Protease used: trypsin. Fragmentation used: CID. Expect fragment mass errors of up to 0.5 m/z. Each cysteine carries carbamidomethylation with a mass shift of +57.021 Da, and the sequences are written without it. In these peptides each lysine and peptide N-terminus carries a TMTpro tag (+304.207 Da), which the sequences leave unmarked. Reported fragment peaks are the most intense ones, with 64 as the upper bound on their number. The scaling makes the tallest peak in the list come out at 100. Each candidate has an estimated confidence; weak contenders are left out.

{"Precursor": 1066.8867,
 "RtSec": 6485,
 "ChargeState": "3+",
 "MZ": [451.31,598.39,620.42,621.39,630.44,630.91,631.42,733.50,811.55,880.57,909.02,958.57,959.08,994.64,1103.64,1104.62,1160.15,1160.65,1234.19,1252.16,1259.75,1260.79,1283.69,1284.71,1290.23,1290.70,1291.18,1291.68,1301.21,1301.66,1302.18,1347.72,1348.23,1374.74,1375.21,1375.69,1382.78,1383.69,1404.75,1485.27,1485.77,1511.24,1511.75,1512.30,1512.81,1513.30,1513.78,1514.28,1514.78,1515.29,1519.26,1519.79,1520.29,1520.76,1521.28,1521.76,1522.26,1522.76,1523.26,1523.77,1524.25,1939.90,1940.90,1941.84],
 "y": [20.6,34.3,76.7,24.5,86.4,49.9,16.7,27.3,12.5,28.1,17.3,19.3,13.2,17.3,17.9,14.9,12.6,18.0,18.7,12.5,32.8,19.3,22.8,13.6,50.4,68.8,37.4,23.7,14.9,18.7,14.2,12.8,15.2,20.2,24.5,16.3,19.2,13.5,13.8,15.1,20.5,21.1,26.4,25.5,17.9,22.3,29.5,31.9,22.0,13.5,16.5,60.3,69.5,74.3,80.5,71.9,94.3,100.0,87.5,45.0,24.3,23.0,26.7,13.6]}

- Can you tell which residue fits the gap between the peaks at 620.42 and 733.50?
  Peak-to-peak difference 113.08; matches leucine or isoleucine (L/I), residue mass 113.08.

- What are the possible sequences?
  {"SLDLFNCEVTNLNDYRENVFK": "99%"}

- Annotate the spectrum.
  451.31 y1, 598.39 y2, 811.55 y4, 1259.75 y7, 630.44 y7++, 1374.74 y8, 909.02 y12++, 958.57 y13++, 1160.15 y16++, 1290.23 y18++, 1347.72 y19++, 620.42 b3, 733.50 b4, 880.57 b5, 994.64 b6, 1283.69 b8, 1382.78 b9, 1939.90 b14, 1301.21 b19++, 621.39 b3 isotope, 1260.79 y7 isotope, 1284.71 b8 isotope, 1383.69 b9 isotope, 1940.90 b14 isotope

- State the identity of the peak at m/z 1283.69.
  That peak, m/z 1283.69, is b8: the first 8 residues (SLDLFNCE), charge 1+.

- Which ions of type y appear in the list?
  y1, y2, y4, y7, y8, y12, y13, y16, y18 and y19.

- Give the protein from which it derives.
  Acidic leucine-rich nuclear phosphoprotein 32 family member A (ANP32A, P39687), residues 117 to 137.

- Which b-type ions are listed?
  b3, b4, b5, b6, b8, b9, b14 and b19.